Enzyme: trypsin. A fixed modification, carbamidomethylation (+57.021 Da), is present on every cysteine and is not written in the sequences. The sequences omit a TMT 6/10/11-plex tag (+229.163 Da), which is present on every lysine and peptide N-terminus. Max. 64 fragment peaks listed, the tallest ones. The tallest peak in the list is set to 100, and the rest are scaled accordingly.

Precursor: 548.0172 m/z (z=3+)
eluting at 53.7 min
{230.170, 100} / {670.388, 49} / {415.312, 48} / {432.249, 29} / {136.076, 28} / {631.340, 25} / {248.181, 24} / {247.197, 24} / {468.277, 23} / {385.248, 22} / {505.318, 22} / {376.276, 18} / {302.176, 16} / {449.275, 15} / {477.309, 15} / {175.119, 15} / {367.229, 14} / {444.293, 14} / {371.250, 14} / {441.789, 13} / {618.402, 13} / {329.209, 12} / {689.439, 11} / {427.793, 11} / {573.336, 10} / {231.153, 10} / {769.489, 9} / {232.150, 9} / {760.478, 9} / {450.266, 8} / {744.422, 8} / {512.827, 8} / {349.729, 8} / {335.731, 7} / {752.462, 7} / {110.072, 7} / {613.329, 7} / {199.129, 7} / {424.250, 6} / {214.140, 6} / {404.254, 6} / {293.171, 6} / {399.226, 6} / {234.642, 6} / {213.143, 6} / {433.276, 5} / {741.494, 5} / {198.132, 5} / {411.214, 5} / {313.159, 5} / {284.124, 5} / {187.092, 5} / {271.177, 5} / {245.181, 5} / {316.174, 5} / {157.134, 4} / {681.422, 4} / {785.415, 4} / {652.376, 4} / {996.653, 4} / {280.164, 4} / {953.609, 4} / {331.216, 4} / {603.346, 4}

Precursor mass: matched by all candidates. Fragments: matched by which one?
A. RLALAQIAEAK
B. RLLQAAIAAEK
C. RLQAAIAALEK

C

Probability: 99%
Assignments:
230.170,tag ion
385.248,b5^2+
505.318,y2
376.276,y1
477.309,b7^2+
441.789,b6^2+
618.402,y3
689.439,y4
769.489,b5
760.478,y5
512.827,b8^2+
349.729,b4^2+
752.462,b5-NH3
433.276,b6-NH3^2+
741.494,a5
681.422,b4-NH3
953.609,b7